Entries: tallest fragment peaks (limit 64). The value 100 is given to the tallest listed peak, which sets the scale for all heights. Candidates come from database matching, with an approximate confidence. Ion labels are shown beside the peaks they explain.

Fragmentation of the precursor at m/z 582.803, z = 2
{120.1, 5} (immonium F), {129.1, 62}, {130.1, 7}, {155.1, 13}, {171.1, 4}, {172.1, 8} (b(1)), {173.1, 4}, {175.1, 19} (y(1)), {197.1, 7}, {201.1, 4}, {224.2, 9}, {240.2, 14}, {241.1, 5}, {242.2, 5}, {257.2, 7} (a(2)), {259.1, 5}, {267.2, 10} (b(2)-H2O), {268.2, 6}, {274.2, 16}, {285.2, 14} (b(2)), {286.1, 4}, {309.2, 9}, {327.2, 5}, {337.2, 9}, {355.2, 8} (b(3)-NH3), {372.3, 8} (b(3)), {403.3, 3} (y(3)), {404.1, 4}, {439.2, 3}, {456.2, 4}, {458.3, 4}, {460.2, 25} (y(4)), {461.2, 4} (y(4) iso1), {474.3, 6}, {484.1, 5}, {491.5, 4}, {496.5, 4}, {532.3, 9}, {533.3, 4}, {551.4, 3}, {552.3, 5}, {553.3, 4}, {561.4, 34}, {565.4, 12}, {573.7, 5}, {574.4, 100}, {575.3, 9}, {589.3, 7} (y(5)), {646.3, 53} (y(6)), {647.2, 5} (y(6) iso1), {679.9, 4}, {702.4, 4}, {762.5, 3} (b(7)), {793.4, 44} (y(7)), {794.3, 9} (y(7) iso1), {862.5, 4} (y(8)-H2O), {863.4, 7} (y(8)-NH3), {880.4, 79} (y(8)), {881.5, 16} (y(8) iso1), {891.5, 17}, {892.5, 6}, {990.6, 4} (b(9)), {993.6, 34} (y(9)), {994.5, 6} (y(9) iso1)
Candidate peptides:
  [Carbamyl]-KISFGEGVER	probable
PTMs: carbamylation on the N-terminus | Monoisotopic mass: 1163.5935 Da | Share of listed intensity explained: 47% | Bonds covered: 8 of 9 | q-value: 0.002 | Observed mass: 1163.591 Da | Stretches of unproven order: V8-E9

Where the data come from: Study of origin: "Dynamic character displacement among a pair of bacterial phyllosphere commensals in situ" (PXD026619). Species in the dataset: Rhizobium sp. Leaf68 and Sphingomonas sp. Leaf257. Proteins were subjected to digestion with trypsin. MS2 spectra: HCD, acquired on Orbitrap Fusion. The fragment scans are low resolution (about ±0.5 m/z).